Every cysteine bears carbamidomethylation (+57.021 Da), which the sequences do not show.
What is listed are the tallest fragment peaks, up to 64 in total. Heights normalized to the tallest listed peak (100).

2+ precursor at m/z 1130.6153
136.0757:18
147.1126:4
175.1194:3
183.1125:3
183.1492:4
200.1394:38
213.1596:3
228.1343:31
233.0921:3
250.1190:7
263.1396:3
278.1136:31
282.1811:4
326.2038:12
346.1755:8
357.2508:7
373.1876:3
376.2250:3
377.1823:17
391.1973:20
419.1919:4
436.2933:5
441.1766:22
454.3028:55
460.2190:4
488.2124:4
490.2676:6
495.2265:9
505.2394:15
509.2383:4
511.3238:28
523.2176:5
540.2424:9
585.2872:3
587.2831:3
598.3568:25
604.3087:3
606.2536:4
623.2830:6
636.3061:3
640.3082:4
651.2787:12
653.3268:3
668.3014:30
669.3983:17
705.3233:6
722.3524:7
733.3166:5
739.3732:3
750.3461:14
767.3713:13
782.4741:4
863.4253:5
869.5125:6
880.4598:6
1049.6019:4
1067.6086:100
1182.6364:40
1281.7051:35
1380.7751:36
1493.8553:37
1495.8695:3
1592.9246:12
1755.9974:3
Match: NIYNYVIVVDPTSLASGPPLK
Certainty: 0.99
Theoretical neutral mass: 2259.2151 Da | Error: +0.4 ppm | Intensity explained: 87% | Backbone bonds with an ion: 17 of 20 | Protein match: UDP-glucose:glycoprotein glucosyltransferase (LOC118262403, A0A9R0CUB4) | Residues whose order the peaks leave open: N1-I2, P11-T12, P19-L20
Assignments: y1 147.1126 | y3 357.2508 | y4 454.3028 | y5 511.3238 | y6 598.3568 | y7 669.3983 | y8 782.4741 | y9 869.5125 | y11 1067.6086 | y12 1182.6364 | y13 1281.7051 | y14 1380.7751 | y15 1493.8553 | y16 1592.9246 | y17 1755.9974 | b2 228.1343 | b3 391.1973 | b4 505.2394 | b5 668.3014 | b6 767.3713 | b7 880.4598 | y4-H2O 436.2933 | y11-H2O 1049.6019 | b3-H2O 373.1876 | b4-NH3 488.2124 | b5-NH3 651.2787 | b6-NH3 750.3461 | b7-NH3 863.4253 | a2 200.1394 | a5 640.3082 | a6 739.3732 | int(VI) 213.1596 | int(YN-CO) 250.1190 | int(YV) 263.1396 | int(YN) 278.1136 | int(YVI) 376.2250 | int(NYV) 377.1823 | int(YNY) 441.1766 | int(NYVI) 490.2676 | int(YNYV) 540.2424 | Y immonium 136.0757

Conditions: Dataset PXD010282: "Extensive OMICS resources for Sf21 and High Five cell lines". Species listed for the study: Spodoptera frugiperda and Trichoplusia ni. Experimental condition: strain: Sf21; material: cells; extract: tryptic peptides, high pH reversed-phase prefractionated; method: MaxQuant Andromeda peak list, HCD FTMS. Protein cleavage by trypsin. The peak lists were processed by MaxQuant, which moves fragments of known charge to their 1+ m/z.